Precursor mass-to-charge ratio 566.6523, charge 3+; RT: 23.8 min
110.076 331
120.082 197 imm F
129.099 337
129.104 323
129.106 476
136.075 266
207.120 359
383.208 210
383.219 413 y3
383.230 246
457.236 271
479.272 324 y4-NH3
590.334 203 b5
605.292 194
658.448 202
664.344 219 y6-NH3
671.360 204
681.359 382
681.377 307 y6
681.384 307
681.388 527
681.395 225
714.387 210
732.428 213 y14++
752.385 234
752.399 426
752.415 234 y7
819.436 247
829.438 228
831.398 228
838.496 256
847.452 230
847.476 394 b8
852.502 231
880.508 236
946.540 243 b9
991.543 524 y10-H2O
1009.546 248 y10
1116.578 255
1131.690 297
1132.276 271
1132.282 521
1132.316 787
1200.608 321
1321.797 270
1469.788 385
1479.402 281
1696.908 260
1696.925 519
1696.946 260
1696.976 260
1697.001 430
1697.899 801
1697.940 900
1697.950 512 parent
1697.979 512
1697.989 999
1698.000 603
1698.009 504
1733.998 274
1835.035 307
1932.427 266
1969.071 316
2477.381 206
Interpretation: SFQKVVTGVANALAHR (prob. 90%)
Mods: none
Monoisotopic mass: 1696.9373 Da
Mass error: -1.3 ppm
Explained intensity: 18%
Cleavages seen: 7 of 15
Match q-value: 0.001
Protein match: Hemoglobin fetal subunit beta (P02081)
Protein positions: 128-143
Species: Bos taurus

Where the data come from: Species: Homo sapiens. The sample: run type: fraction series; strain: IHW09052; material: HLA-homozygous B lymphoblastoid cells; medium: RPMI with 15% fetal bovine serum and sodium pyruvate; extract: HLA-DQ-bound peptides (SPVL3 antibody affinity eluate); fraction: RP-HPLC fraction 24. Prep note: protease digestion skipped. Acquisition was done on TripleTOF 5600.